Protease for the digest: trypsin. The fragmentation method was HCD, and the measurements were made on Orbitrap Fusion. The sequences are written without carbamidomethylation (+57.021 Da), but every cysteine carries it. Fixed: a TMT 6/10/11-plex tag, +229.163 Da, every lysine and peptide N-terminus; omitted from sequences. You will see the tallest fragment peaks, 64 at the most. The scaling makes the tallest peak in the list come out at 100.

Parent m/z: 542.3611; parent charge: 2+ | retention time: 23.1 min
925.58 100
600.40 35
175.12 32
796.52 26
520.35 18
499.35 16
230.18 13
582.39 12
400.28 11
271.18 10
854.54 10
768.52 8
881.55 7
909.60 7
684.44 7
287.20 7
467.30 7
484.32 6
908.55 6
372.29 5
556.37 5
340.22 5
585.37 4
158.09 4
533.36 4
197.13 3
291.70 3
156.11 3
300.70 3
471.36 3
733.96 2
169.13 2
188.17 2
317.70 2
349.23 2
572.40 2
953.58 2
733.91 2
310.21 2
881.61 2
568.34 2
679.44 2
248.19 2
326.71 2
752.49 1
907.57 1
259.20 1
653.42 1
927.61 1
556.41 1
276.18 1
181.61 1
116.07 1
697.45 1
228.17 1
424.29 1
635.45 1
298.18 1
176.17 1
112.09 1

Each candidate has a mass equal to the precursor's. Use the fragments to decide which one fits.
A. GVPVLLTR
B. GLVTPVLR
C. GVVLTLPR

Option B.

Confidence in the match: 99%
Matched peaks: 112.09 = Imm-R-17 | 158.09 = y1-17 | 169.13 = int(PV-28) | 175.12 = y1 | 197.13 = int(PV) | 259.20 = a1 | 271.18 = y2-17 | 287.20 = b1 | 298.18 = int(VTP) | 310.21 = int(PVL) | 372.29 = a2 | 400.28 = b2 | 467.30 = y4-17 | 471.36 = a3 | 484.32 = y4 | 499.35 = b3 | 533.36 = precursor-18(2+) | 568.34 = y5-17 | 572.40 = a4 | 582.39 = b4-18 | 585.37 = y5 | 600.40 = b4 | 679.44 = b5-18 | 684.44 = y6 | 697.45 = b5 | 768.52 = a6 | 796.52 = b6 | 881.61 = a7 | 909.60 = b7